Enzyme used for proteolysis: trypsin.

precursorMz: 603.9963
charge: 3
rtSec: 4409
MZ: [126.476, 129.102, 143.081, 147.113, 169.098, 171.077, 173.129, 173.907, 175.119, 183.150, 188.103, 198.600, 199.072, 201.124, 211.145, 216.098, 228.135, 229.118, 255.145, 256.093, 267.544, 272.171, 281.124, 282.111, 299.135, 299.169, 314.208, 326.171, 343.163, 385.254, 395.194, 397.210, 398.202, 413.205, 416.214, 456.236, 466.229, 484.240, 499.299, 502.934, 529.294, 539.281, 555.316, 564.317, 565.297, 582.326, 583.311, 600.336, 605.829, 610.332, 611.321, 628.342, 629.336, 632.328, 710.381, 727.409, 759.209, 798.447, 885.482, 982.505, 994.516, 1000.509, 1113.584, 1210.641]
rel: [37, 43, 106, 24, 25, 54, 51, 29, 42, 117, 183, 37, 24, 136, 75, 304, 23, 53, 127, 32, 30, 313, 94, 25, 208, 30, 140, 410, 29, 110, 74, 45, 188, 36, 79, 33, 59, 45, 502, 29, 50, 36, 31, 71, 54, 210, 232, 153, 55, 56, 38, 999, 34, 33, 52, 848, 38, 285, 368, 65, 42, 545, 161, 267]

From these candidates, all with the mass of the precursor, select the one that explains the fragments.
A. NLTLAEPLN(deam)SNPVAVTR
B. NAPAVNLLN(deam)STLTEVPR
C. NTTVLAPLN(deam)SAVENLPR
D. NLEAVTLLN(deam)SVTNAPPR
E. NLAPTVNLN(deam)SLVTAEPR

NTTVLAPLN(deam)SAVENLPR, candidate C. Matched b and y ion counts: 2 for A, 2 for B, 16 for C, 5 for D and 5 for E.

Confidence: secure
Interpreted peaks: 169.098: int(AP), 173.129: int(TV-CO), 175.119: y1, 183.150: int(PL-CO), 188.103: a2, 199.072: b2-NH3, 201.124: int(TV), 211.145: int(PL), 216.098: b2, 228.135: int(NL), 229.118: int(LN(deam)), 255.145: y2-NH3, 272.171: y2, 299.135: b3-H2O, 314.208: int(TVL), 326.171: int(PLN(deam)), 343.163: int(VEN), 385.254: y3, 397.210: int(APLN(deam)), 398.202: b4-H2O, 413.205: int(PLN(deam)S), 416.214: b4, 484.240: int(PLN(deam)SA), 499.299: y4, 529.294: b5, 582.326: b6-H2O, 583.311: b6-NH3, 600.336: b6, 605.829: y11²⁺, 610.332: y5-H2O, 611.321: y5-NH3, 628.342: y5, 710.381: y6-NH3, 727.409: y6, 798.447: y7, 885.482: y8, 982.505: y9-H2O, 994.516: b10-H2O, 1000.509: y9, 1113.584: y10, 1210.641: y11